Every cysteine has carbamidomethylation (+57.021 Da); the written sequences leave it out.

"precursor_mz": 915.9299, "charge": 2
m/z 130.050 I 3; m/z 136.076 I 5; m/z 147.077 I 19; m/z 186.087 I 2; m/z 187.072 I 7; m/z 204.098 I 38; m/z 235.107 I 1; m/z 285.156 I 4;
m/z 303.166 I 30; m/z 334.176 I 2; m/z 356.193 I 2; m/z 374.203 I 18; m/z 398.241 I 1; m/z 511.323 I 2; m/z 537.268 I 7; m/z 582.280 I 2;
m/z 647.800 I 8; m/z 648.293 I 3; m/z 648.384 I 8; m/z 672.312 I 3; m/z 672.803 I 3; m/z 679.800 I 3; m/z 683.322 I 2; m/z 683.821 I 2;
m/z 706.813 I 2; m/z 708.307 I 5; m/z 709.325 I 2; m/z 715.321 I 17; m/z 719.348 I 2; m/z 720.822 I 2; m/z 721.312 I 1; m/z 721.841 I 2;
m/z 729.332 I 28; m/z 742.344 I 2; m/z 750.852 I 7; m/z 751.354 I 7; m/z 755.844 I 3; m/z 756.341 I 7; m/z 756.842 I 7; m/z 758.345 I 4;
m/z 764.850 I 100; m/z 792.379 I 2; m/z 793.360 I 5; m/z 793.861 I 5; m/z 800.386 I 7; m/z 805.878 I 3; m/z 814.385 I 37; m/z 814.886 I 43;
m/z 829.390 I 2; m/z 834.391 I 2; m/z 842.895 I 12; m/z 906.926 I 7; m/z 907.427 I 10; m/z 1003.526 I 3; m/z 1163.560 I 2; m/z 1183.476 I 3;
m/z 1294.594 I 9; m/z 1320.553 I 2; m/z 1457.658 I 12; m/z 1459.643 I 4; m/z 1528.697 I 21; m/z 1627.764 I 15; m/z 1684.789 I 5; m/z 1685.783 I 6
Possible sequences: {"VGQILHPEECMYAVGQ": "99%"}
Theoretical neutral mass: 1829.8440 Da; Matched intensity: 85%; Bonds covered: 11 of 15; Neutral mass: 1829.845 Da; Residues the ladder does not order: V1-Q3, P7-E9
Annotated peaks: 764.850 = b13 2+ | 814.886 = b14 2+ iso1 | 204.098 = y2 | 814.385 = b14 2+ | 303.166 = y3 | 729.332 = b12 2+ | 1528.697 = b13 | 147.077 = y1 | 374.203 = y4 | 1627.764 = b14 | 1457.658 = b12 | 842.895 = b15 2+ | 907.427 = parent-H2O 2+ iso1 | 1294.594 = b11 | 648.384 = b6 | 647.800 = b11 2+ | 756.842 = b13-NH3 2+ iso1 | 187.072 = y2-NH3 | 756.341 = b13-NH3 2+ | 537.268 = y5 | 906.926 = parent-H2O 2+ | 1685.783 = b15 iso1 | 136.076 = Imm-Y | 1684.789 = b15 | 708.307 = y12-H2O 2+ | 285.156 = b3 | 755.844 = b13-H2O 2+ | 130.050 = y1-NH3 | 1183.476 = y10 | 805.878 = b14-NH3 2+ | 1003.526 = b9 | 720.822 = b12-NH3 2+ | 1163.560 = b10 | 582.280 = b10 2+ | 834.391 = b15-NH3 2+ | 511.323 = b5 | 334.176 = YAV internal | 356.193 = y4-H2O | 186.087 = y2-H2O | 235.107 = YA internal | 398.241 = b4

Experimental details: Experimental condition: run type: standard. Frag. method: HCD. The peptides are synthetic standards.